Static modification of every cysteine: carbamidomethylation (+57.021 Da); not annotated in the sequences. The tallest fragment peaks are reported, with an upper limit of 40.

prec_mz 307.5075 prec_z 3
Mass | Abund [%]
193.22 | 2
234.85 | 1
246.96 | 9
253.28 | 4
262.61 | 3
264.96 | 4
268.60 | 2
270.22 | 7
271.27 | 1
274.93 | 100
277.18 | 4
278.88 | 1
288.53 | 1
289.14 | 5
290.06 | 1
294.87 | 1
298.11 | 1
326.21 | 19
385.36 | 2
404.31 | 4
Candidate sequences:
  IRVS(+79.97)PLR (98%)
Modified residues: phosphorylation on S4; Chemical formula: C37H70N13O12P; Monoisotopic mass: 919.5005 Da; Precursor error: +0.2 ppm; Matched intensity: 74%; Backbone bonds with an ion: 2 of 6
Fragment annotation: 326.21 = y5^2+, 404.31 = y6^2+, 253.28 = b2-NH3, 274.93 = p-H3PO4^3+

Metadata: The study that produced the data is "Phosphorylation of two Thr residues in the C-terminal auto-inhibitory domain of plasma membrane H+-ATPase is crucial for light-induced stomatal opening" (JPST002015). The sample was prepared from Arabidopsis thaliana. The sample: material: guard cell protoplasts; extract: phosphopeptides (HAMMOC enrichment). The sample was digested using trypsin. Spectra from LTQ Orbitrap. Expect fragment mass errors of up to 0.5 m/z.